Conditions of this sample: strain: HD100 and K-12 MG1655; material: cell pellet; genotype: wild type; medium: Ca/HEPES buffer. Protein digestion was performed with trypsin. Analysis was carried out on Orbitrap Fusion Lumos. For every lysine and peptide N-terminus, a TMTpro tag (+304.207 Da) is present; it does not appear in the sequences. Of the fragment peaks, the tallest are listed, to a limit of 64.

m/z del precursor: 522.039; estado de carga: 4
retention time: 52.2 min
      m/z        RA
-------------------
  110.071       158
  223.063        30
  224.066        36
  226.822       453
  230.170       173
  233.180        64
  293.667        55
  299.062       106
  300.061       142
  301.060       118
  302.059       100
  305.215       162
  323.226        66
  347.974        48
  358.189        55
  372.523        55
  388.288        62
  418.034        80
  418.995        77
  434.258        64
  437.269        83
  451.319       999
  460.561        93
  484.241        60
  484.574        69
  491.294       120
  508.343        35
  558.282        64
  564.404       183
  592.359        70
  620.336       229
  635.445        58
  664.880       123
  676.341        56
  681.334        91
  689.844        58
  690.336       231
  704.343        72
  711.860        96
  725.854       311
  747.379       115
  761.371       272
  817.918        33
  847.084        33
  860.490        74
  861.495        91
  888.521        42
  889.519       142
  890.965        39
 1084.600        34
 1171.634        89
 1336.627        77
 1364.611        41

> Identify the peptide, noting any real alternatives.
WEHSDRYTAAIK (confident)

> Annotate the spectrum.
y1+ 451.319, y2+ 564.404, y3+ 635.445, y9++ 664.880, b1+ 491.294, b2+ 620.336, b6++ 558.282, b6+++ 372.523, b8++ 690.336, b8+++ 460.561, b9++ 725.854, b9+++ 484.241, b10++ 761.371, b11++ 817.918, b8-H2O++ 681.334, imm. H 110.071, intact tag 305.215, b9+++ isotope 484.574